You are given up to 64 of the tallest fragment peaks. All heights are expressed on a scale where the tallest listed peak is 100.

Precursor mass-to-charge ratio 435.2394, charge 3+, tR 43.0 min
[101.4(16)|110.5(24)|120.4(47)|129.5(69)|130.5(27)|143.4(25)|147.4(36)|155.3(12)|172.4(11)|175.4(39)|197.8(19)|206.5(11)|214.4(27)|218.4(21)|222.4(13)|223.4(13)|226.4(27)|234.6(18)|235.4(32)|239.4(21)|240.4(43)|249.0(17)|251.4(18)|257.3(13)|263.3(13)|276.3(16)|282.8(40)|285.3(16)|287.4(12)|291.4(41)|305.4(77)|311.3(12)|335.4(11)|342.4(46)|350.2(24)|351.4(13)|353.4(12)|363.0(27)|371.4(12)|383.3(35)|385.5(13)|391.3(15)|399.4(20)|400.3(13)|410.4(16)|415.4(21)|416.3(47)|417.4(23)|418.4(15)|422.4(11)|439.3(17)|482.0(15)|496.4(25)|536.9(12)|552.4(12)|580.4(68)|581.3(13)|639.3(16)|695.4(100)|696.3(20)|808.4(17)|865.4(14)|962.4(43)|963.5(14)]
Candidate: AK[Methyl]QPGLDFQSAK, 0.85
Calculated monoisotopic mass: 1302.6932 Da
Precursor mass error: +2.4 ppm
Intensity explained: 43%
Backbone bonds with an ion: 8 of 11
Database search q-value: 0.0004
Measured neutral mass: 1302.696 Da
Order not fixed by the main ion series: A1-K2, F8-S10
Peak assignments: 147.4: y1; 218.4: y2; 580.4: y5; 695.4: y6; 808.4: y7; 865.4: y8; 962.4: y9; 482.0: y9^2+; 214.4: b2; 342.4: b3; 439.3: b4; 496.4: b5; 249.0: b5^2+; 363.0: b7^2+; 287.4: y3-H2O; 415.4: y4-H2O; 422.4: b4-NH3; 305.4: y3 or b6^2+; 120.4: imm(F); 581.3: y5 isotope; 696.3: y6 isotope; 963.5: y9 isotope

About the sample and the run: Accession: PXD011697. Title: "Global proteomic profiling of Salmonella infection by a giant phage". The sample was taken from Salmonella phage SPN3US. The sample: material: cells; medium: M9CA medium with glucose. Digestion of the proteins employed trypsin. Spectra were acquired on Orbitrap Fusion Lumos. Fragment masses are of low resolution, good to about 0.5 m/z.